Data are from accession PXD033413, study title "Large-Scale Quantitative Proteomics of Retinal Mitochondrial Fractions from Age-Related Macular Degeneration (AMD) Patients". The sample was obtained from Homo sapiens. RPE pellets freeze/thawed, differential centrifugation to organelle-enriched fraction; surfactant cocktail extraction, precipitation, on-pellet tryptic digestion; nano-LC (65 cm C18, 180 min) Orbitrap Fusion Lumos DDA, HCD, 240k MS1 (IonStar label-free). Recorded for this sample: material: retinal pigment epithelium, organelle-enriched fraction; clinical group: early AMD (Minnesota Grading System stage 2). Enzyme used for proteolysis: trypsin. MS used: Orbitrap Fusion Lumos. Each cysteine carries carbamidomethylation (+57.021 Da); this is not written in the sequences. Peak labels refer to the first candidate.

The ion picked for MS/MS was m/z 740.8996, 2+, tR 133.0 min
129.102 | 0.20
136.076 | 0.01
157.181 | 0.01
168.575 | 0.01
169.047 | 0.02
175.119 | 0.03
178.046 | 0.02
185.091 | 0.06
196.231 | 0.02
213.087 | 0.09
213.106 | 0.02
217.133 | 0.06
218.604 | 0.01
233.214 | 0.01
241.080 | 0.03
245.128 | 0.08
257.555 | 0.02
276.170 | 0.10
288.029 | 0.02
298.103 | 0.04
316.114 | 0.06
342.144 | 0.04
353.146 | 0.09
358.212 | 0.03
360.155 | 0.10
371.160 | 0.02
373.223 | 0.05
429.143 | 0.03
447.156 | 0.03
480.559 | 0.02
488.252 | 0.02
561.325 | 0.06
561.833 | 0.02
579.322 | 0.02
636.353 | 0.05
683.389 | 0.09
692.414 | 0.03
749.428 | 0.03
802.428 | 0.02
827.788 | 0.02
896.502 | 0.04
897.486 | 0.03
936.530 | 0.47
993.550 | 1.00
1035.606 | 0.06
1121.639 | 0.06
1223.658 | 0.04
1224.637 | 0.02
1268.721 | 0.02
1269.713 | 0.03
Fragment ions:
276.170 y2
360.155 b3
245.128 b2
1121.639 y8
217.133 a2
561.325 y8^2
342.144 b3-H2O
175.119 y1
Best candidate: IMDWRPRHLTR - 0.90
Modifications: none
Calculated mass: 1479.7881 Da
Error: -2.3 ppm
Intensity explained: 15%
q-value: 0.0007
Source protein: Coiled-coil and C2 domain-containing protein 2A (CC2D2A, Q9P2K1)
Protein positions: 1508-1518
Species: Homo sapiens
Apparently also in the isolation window: EEGMVPFIFVGTR [z=2] - b3 316.114, b4 447.156, y5 579.322, y8 936.530, y11 1223.658